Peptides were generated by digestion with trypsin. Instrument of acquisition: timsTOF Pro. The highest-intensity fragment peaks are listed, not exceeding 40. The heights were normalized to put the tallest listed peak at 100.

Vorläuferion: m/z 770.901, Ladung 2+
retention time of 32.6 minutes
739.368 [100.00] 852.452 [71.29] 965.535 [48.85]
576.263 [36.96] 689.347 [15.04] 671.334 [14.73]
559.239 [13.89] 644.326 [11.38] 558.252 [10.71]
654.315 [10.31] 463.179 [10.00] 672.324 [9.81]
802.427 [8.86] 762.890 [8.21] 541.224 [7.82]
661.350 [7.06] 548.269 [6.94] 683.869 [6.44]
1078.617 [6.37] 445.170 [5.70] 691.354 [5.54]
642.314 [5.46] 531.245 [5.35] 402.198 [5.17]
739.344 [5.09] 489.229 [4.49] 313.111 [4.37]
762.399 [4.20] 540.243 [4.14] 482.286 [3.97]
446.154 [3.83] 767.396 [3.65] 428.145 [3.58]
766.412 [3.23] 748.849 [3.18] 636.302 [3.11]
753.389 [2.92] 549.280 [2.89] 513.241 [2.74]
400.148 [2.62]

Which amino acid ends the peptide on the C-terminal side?
Arginine (R)

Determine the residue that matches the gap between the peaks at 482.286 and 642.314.
Gap: 160.028 | Match: cysteine (C) with carbamidomethylation | Residue mass: 160.031

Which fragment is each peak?
y(4)	482.286
y(5) +C(+57.02)	642.314
y(6) +P	739.368
y(7) +L	852.452
y(8) +I	965.535
y(9) +I	1078.617
y(12)++ +SSN	683.869
b(5)	463.179
b(6) +I	576.263
b(7) +I	689.347
b(8) +L	802.427
b(5)-H2O	445.170
b(5)-NH3	446.154
b(6)-H2O	558.252
b(6)-NH3	559.239
b(7)-H2O	671.334
b(7)-NH3	672.324
a(6)	548.269
a(7)	661.350
int SSNI	402.198

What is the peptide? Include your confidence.
SSSSNIILPC(+57.02)HVAR
Confidence: near certain, 99%